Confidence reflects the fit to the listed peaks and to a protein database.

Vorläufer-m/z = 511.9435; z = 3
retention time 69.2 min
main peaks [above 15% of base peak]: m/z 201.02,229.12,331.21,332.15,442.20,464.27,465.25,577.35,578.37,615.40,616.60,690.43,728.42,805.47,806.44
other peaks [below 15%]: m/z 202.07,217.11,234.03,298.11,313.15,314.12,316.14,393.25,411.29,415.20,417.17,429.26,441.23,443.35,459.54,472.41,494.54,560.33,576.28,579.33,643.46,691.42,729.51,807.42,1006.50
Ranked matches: {"DISLVDYIGVQPSK": "99%"}
Modified residues: none
Formula: C69H112N16O23
Termini: one end was not made by the enzyme
Order not fixed by the main ion series: D1-I2, G9-Q11, S13-K14
Peak identities: 234.03 -> y2, 331.21 -> y3, 615.40 -> y6, 728.42 -> y7, 1006.50 -> y9, 229.12 -> b2, 316.14 -> b3, 429.26 -> b4, 643.46 -> b6, 217.11 -> y2-NH3, 313.15 -> y3-H2O, 314.12 -> y3-NH3, 441.23 -> y4-H2O, 442.20 -> y4-NH3, 298.11 -> b3-H2O, 411.29 -> b4-H2O, 201.02 -> a2, 443.35 -> y4-NH3 M+1, 616.60 -> y6 M+1, 729.51 -> y7 M+1

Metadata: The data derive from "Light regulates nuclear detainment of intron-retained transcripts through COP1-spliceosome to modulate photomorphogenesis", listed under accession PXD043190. Taxon: Arabidopsis thaliana. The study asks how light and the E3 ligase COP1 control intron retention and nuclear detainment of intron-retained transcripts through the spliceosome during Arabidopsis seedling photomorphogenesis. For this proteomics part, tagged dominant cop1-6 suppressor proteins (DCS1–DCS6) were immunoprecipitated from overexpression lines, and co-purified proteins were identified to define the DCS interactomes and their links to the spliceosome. Recorded for this sample: genotype: DCS6 overexpression (YFP tag); treatment: immunoprecipitation bait DCS6 (YFP tag). Peptides were generated by digestion with trypsin. Instrument used: Orbitrap Fusion. Fragmentation used: HCD. Low-resolution MS/MS; allow 0.5 m/z on fragment masses.